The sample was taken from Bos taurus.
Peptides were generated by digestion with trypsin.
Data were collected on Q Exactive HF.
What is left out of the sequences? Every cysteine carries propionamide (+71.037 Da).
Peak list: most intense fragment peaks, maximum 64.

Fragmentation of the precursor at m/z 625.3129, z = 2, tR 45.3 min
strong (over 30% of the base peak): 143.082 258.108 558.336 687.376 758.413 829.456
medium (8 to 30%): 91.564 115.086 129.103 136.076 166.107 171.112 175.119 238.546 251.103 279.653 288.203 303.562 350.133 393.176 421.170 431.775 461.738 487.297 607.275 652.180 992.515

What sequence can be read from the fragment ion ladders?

With m/z 625.3129 and charge 2+, the precursor has a neutral mass of 1248.611 Da.

y ladder as read from the C-terminus, with water plus a proton (19.018) as the base:
y1 175.119: +156.101 = R
y2 288.203: +113.084 = L/I
y4 487.297: +199.094 = perhaps A + Q (order unknown)
y5 558.336: +71.039 = A
y6 687.376: +129.040 = tentatively E
y7 758.413: +71.037 = A
y8 829.456: +71.043 = A
y9 992.515: +163.059 = Y
Last y ion to MH+: 257.10 = perhaps A + W, or E + Q (order unknown)

The b ladder begins at 1.007 (a proton) and is read from the N-terminus:
b2 143.082: +142.075 = tentatively A + A
b3 258.108: +115.026 = D
b4 421.170: +163.062 = Y

What the steps support is [142.075 Da]DYAA[129.040 Da]A[199.094 Da]LR; they leave the rest open. Read L as L or I.

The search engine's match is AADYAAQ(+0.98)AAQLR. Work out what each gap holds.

AA weighs 142.074, for the gap of 142.075.
Q(+0.98) weighs 129.043, for the gap of 129.040.
AQ weighs 199.096, for the gap of 199.094.
Whole peptide: calculated 1248.610 Da, measured 1248.611.

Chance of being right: 0.99
Peak assignments: 115.09 (a_2), 136.08 (immonium Y), 143.08 (b_2), 175.12 (y_1), 258.11 (b_3), 288.20 (y_2), 350.13 (internal-ADY), 393.18 (a_4), 421.17 (b_4), 487.30 (y_4), 558.34 (y_5), 687.38 (y_6), 758.41 (y_7), 829.46 (y_8), 992.52 (y_9)